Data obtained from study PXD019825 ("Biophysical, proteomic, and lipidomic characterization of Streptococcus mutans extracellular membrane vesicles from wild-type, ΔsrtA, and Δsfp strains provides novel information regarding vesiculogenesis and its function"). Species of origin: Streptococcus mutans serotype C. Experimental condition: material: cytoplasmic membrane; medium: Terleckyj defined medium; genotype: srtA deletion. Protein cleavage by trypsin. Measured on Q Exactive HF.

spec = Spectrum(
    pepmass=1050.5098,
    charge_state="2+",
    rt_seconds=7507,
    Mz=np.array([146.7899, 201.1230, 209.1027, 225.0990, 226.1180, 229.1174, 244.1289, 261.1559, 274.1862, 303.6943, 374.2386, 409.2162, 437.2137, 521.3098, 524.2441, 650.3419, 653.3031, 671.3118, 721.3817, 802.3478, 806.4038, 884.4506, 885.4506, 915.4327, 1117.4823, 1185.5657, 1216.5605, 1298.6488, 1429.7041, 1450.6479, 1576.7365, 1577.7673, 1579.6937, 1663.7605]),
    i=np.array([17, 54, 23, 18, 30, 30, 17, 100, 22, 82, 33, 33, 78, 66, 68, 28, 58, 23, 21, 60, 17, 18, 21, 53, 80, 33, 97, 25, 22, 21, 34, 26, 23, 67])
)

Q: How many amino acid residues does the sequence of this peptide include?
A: A total of 18 residues.

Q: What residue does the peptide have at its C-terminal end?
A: K, that is, lysine.

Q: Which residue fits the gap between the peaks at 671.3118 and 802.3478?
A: Taking the difference yields 131.0360, in agreement with methionine (M), residue mass 131.0405.

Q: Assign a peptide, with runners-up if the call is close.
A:
* DIAHSFMLSDVYAEFLNK | 99%

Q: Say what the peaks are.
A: a2 (201.12); internal AH (209.10); internal HS (225.10); b2 (229.12); y2-17 (244.13); y2 (261.16); y3 (374.24); a4 (409.22); b4 (437.21); y4 (521.31); b5 (524.24); y5 (650.34); b6-18 (653.30); b6 (671.31); y6 (721.38); b7 (802.35); y7 (884.45); b8 (915.43); b10 (1117.48); y10 (1185.57); b11 (1216.56); y11 (1298.65); y12 (1429.70); b13 (1450.65); y13 (1576.74); b14 (1579.69)